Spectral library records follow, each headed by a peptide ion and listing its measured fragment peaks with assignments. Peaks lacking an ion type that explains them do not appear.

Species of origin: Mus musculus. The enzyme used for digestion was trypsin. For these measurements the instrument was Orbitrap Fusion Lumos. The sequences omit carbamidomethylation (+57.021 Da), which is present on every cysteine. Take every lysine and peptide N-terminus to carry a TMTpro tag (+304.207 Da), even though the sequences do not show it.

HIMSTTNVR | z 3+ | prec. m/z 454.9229
Masse 104.053 Int. 11 = immonium M
Masse 110.072 Int. 17 = immonium H
Masse 112.088 Int. 5 = immonium R-NH3
Masse 158.093 Int. 14 = y1-NH3
Masse 175.120 Int. 32 = y1
Masse 216.099 Int. 4 = int(TN)
Masse 221.641 Int. 24 = b1(2+)
Masse 257.163 Int. 4 = y2-NH3
Masse 278.184 Int. 4 = b2(2+)
Masse 305.217 Int. 16 = tag ion
Masse 371.205 Int. 4 = y3-NH3
Masse 388.237 Int. 2 = y3
Masse 414.279 Int. 32 = a1
Masse 442.275 Int. 100 = b1
Masse 489.281 Int. 8 = y4
Masse 555.362 Int. 7 = b2
Masse 590.327 Int. 8 = y5
Masse 659.353 Int. 4 = y6-H2O
Masse 677.361 Int. 42 = y6
Masse 790.396 Int. 5 = y7-H2O
Masse 808.403 Int. 29 = y7
Masse 921.488 Int. 5 = y8
Reliability: firm

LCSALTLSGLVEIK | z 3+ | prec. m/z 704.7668
Masse 187.146 Int. 11 = int(LT-CO)
Masse 197.129 Int. 13 = int(LT-H2O)
Masse 201.125 Int. 9 = int(LS)
Masse 215.141 Int. 11 = int(LT)
Masse 229.120 Int. 9 = int(VE)
Masse 240.135 Int. 7 = int(LSG-H2O)
Masse 258.148 Int. 7 = int(LSG)
Masse 305.216 Int. 15 = tag ion
Masse 418.303 Int. 15 = b1
Masse 451.322 Int. 100 = y1
Masse 564.407 Int. 54 = y2
Masse 578.330 Int. 16 = b2
Masse 647.346 Int. 16 = b3-H2O
Masse 665.367 Int. 25 = b3
Masse 675.432 Int. 11 = y3-H2O
Masse 693.450 Int. 49 = y3
Masse 708.408 Int. 10 = a4
Masse 736.400 Int. 96 = b4
Masse 792.517 Int. 27 = y4
Masse 821.492 Int. 8 = a5
Masse 849.486 Int. 57 = b5
Masse 932.524 Int. 49 = b6-H2O
Masse 950.534 Int. 36 = b6
Masse 962.617 Int. 6 = y6
Masse 1045.613 Int. 6 = b7-H2O
Masse 1150.642 Int. 6 = b8
Masse 1189.668 Int. 8 = b9-H2O
Masse 1207.680 Int. 8 = b9
Reliability: good

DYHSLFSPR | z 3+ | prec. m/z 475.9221
Masse 110.072 Int. 100 = immonium H
Masse 120.081 Int. 22 = immonium F
Masse 136.076 Int. 14 = immonium Y
Masse 175.121 Int. 6 = y1
Masse 255.147 Int. 9 = y2-NH3
Masse 301.130 Int. 7 = int(YH)
Masse 305.216 Int. 5 = tag ion
Masse 360.687 Int. 6 = b3(2+)
Masse 404.209 Int. 5 = b4(2+)
Masse 420.243 Int. 29 = b1
Masse 506.276 Int. 13 = y4
Masse 555.312 Int. 12 = a2
Masse 583.306 Int. 22 = b2
Masse 619.358 Int. 10 = y5
Masse 706.384 Int. 20 = y6
Masse 843.458 Int. 5 = y7
Reliability: firm

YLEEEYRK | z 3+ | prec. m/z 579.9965
Masse 102.056 Int. 44 = immonium E
Masse 136.076 Int. 60 = immonium Y
Masse 305.216 Int. 79 = tag ion
Masse 385.748 Int. 36 = y3(2+)
Masse 440.284 Int. 19 = a1
Masse 451.322 Int. 100 = y1
Masse 468.280 Int. 60 = b1
Masse 514.792 Int. 20 = y5(2+)
Masse 590.400 Int. 23 = y2-NH3
Masse 710.409 Int. 49 = b3
Masse 753.461 Int. 15 = y3-NH3
Masse 839.448 Int. 38 = b4
Masse 968.495 Int. 31 = b5
Masse 1131.554 Int. 13 = b6
Masse 1157.613 Int. 13 = y6
Masse 1270.703 Int. 14 = y7
Reliability: firm

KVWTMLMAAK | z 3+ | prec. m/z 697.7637
Masse 104.053 Int. 22 = immonium M
Masse 159.093 Int. 15 = immonium W
Masse 305.216 Int. 55 = tag ion
Masse 369.265 Int. 25 = b1(2+)
Masse 418.798 Int. 25 = b2(2+)
Masse 451.322 Int. 100 = y1
Masse 511.840 Int. 41 = b3(2+)
Masse 522.359 Int. 60 = y2
Masse 553.361 Int. 16 = b4-H2O(2+)
Masse 562.362 Int. 78 = b4(2+)
Masse 593.397 Int. 59 = y3
Masse 627.883 Int. 74 = b5(2+)
Masse 684.422 Int. 46 = b6(2+)
Masse 724.441 Int. 58 = y4
Masse 737.522 Int. 28 = b1
Masse 785.463 Int. 11 = b8(2+)
Masse 836.595 Int. 13 = b2
Masse 1069.608 Int. 16 = y7
Masse 1254.773 Int. 12 = b5
Reliability: firm